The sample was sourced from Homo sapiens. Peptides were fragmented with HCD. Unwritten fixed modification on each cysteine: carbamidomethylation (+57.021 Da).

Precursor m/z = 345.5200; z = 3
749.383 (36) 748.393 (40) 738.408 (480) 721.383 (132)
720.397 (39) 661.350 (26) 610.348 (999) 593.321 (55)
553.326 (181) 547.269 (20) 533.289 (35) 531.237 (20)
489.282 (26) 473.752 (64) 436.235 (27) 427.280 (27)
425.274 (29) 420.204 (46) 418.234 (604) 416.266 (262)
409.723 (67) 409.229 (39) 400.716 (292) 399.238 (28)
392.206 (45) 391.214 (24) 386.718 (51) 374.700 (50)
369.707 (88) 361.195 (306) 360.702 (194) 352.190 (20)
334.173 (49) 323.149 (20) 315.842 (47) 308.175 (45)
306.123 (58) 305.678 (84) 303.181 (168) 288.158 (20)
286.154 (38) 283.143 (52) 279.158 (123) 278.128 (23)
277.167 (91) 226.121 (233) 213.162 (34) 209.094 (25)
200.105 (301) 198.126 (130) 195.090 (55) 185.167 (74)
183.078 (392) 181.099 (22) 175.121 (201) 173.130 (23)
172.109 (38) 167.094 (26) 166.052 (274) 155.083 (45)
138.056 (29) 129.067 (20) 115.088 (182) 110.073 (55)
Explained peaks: immonium H 110.07, GH-CO internal 167.09, a2 172.11, y1 175.12, b2-NH3 183.08, GH internal 195.09, QP-CO internal 198.13, b2 200.11, QP internal 226.12, y4++ 277.17, y7+++ 279.16, PQG internal 283.14, y2-NH3 286.15, y2 303.18, y5++ 305.68, GHL internal 308.18, QGH internal 323.15, y6-NH3++ 361.20, y6++ 369.71, y3-NH3 399.24, y7-NH3++ 409.72, y3 416.27, y7++ 418.23, PQGH internal 420.20, QGHL internal 436.24, y8-NH3++ 473.75, PQGHL internal 533.29, y4 553.33, y5-NH3 593.32, y5 610.35, PQGHLQ internal 661.35, y6-NH3 721.38, y6 738.41
Proposed peptide: AQPQGHLQR, probable
Modifications: none | Molecular formula: C43H71N17O13 | Bonds covered: 7 of 8 | Protein match: Class A basic helix-loop-helix protein 15 (BHLHA15, Q7RTS1) | Location: 169-177 | Species: Homo sapiens